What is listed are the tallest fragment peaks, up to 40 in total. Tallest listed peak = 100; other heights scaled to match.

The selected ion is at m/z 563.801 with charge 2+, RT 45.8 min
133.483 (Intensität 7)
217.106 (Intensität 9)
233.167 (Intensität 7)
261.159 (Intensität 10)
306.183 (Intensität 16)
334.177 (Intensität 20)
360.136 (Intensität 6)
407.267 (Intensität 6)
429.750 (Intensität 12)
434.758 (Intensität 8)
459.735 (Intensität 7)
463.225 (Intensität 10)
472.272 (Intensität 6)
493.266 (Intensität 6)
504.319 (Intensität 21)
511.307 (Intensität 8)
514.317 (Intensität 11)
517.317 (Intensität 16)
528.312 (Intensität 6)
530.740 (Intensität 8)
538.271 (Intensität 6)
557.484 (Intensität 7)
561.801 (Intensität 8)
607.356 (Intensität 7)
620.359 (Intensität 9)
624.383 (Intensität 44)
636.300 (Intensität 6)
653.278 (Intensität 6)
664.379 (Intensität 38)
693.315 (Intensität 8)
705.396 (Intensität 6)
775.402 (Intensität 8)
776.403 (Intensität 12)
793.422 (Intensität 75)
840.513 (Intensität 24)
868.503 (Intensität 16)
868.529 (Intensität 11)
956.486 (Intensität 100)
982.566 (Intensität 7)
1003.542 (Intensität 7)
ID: [Carbamidomethyl]-IYEFTLQR (prob. 80%)
Measured neutral mass: 1125.587 Da
Fragment ions:
133.483 (Intensität 7) (unassigned)
217.106 (Intensität 9) (unassigned)
233.167 (Intensität 7) (unassigned)
261.159 (Intensität 10) (unassigned)
306.183 (Intensität 16) (a2)
334.177 (Intensität 20) (b2)
360.136 (Intensität 6) (unassigned)
407.267 (Intensität 6) (unassigned)
429.750 (Intensität 12) (unassigned)
434.758 (Intensität 8) (unassigned)
459.735 (Intensität 7) (unassigned)
463.225 (Intensität 10) (unassigned)
472.272 (Intensität 6) (unassigned)
493.266 (Intensität 6) (unassigned)
504.319 (Intensität 21) (unassigned)
511.307 (Intensität 8) (unassigned)
514.317 (Intensität 11) (unassigned)
517.317 (Intensität 16) (unassigned)
528.312 (Intensität 6) (unassigned)
530.740 (Intensität 8) (unassigned)
538.271 (Intensität 6) (unassigned)
557.484 (Intensität 7) (unassigned)
561.801 (Intensität 8) (unassigned)
607.356 (Intensität 7) (unassigned)
620.359 (Intensität 9) (unassigned)
624.383 (Intensität 44) (unassigned)
636.300 (Intensität 6) (unassigned)
653.278 (Intensität 6) (unassigned)
664.379 (Intensität 38) (y5)
693.315 (Intensität 8) (unassigned)
705.396 (Intensität 6) (unassigned)
775.402 (Intensität 8) (unassigned)
776.403 (Intensität 12) (y6-17)
793.422 (Intensität 75) (y6)
840.513 (Intensität 24) (unassigned)
868.503 (Intensität 16) (unassigned)
868.529 (Intensität 11) (unassigned)
956.486 (Intensität 100) (y7)
982.566 (Intensität 7) (unassigned)
1003.542 (Intensität 7) (unassigned)

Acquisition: Material from Homo sapiens was analysed. Recorded for this sample: strain: FreeStyle 293-F; material: cells; treatment: glucagon (1-29); dose: 1 µM; time: 10 min. Enzymatic digestion was performed using trypsin.